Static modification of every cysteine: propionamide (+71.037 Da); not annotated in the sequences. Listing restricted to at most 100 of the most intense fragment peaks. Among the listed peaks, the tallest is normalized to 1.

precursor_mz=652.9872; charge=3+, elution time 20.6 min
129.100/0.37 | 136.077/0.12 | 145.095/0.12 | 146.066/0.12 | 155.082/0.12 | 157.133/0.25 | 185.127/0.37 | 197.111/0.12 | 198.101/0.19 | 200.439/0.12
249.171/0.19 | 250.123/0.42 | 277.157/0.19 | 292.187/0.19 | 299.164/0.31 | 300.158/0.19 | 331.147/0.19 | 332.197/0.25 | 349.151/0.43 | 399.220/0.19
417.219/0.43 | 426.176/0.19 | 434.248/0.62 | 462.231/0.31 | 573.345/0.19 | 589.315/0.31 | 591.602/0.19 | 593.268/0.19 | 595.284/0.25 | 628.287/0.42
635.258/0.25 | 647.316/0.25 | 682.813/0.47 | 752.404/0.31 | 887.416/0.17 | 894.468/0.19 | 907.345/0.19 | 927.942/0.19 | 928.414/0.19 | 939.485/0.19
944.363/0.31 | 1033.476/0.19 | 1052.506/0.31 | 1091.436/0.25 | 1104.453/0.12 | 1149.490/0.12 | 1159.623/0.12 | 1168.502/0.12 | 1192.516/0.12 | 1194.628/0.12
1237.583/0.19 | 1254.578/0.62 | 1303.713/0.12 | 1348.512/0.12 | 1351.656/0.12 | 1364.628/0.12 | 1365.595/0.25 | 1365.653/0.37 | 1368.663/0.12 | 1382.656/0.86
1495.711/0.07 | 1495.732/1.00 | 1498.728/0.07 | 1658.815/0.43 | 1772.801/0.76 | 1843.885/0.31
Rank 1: LANYIQSDNWYKEANK 99%
Mass error: +1.0 ppm; Backbone bonds with an ion: 8 of 15; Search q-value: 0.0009; Protein: Nebulin (NEB, A0A8C4F3W3); Protein positions: 4604-4619
Ion assignments:
- y11, 1382.66
- y14, 1772.80
- y10, 1254.58
- y11-H2O++, 682.81
- internal ANY, 349.15
- b2, 185.13
- b4, 462.23
- y8, 1052.51
- y15, 1843.89
- y6, 752.40
- y11-NH3, 1365.60
- a2, 157.13
- y3, 332.20
- precursor-NH3+++, 647.32
- b8-H2O, 887.42
- Y immonium, 136.08
- y11-H2O, 1364.63
- y12, 1495.71

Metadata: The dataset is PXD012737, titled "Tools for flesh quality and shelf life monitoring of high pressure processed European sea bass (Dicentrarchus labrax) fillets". The sample derives from Dicentrarchus labrax. Sample details: run type: pooled QC. The protein sample was treated with trypsin for digestion. Source instrument: TripleTOF 5600.